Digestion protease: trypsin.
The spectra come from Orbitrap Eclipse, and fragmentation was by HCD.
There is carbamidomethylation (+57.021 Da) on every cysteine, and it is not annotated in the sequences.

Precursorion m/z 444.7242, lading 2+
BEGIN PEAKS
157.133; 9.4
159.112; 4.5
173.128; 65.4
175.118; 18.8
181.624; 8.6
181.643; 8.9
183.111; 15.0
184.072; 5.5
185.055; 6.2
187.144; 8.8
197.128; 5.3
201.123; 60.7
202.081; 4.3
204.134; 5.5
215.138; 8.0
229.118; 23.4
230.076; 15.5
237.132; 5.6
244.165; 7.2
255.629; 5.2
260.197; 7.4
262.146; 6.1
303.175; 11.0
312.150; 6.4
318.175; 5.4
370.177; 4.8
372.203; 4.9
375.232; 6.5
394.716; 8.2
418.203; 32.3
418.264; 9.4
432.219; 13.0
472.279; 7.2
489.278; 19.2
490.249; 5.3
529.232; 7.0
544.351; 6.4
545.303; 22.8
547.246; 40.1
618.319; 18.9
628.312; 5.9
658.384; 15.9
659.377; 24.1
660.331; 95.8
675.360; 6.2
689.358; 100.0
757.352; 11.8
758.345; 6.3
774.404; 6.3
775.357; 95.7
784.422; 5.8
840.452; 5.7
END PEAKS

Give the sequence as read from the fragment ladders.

Precursor m/z 444.7242, charge 2+, neutral mass 887.434 Da.

The y ions, taken from the C-terminus, build up from water plus a proton (19.018):
y1 175.118: +156.100 = R
y3 418.203: +243.085 = a gap that fits D + Q, or E + N, or G + W (order open)
y4 547.246: +129.043 = E
y5 660.331: +113.085 = L/I
y6 775.357: +115.026 = D
Beyond the last y ion, up to the whole peptide (MH+): 113.08 = L/I

The steps fix LDLE{243.085}R, where a mass stands for residues that they leave open. Each L may be isoleucine.

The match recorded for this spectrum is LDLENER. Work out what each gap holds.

Gap 243.085 -> NE (243.086)
The whole peptide comes to 887.435 Da, against 887.434 measured.

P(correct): 0.98
Assigned peaks:
175.118	y1
201.123	a2
229.118	b2
418.203	y3
529.232	y4-H2O
547.246	y4
660.331	y5
757.352	y6-H2O
775.357	y6
Another precursor seems to contribute: SLAENLSR, 2+, precursor 445.24. Ions: y3 375.232, y4 489.278, y5 618.319, y6 689.358